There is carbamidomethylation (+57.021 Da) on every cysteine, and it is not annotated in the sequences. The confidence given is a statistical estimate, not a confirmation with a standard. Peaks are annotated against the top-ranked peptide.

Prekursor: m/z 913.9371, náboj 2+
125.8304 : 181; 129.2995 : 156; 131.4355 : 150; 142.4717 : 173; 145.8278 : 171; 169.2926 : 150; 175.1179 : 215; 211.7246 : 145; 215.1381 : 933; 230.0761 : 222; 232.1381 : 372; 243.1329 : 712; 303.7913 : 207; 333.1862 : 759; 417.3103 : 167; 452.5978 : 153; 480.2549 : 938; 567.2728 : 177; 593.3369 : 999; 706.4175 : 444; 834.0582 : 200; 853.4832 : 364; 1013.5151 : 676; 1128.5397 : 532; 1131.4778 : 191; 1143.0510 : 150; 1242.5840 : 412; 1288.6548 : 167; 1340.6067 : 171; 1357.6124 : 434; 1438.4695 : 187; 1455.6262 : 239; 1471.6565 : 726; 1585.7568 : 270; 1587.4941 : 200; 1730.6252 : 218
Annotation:
175.1179 → y1+
232.1381 → y2+
333.1862 → y3+
480.2549 → y4+
593.3369 → y5+
706.4175 → y6+
853.4832 → y7+
1013.5151 → y8+
1128.5397 → y9+
1242.5840 → y10+
1357.6124 → y11+
1471.6565 → y12+
243.1329 → b2+
567.2728 → b5-H2O+
215.1381 → a2+
230.0761 → internal ND
First choice: ELLNDNDCFILFTGR 99%
Elemental formula: C80H123N21O26S | Calculated monoisotopic mass: 1825.8669 Da | Precursor mass error: -4.0 ppm | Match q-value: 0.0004 | Residues whose order the peaks leave open: E1-L2

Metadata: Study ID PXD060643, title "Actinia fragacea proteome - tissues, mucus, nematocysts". Material from Actinia fragacea was analysed. Sample details: extract: SDT buffer protein extract, trypsin digest. Proteolysis was carried out with trypsin. Acquired on Q Exactive HF.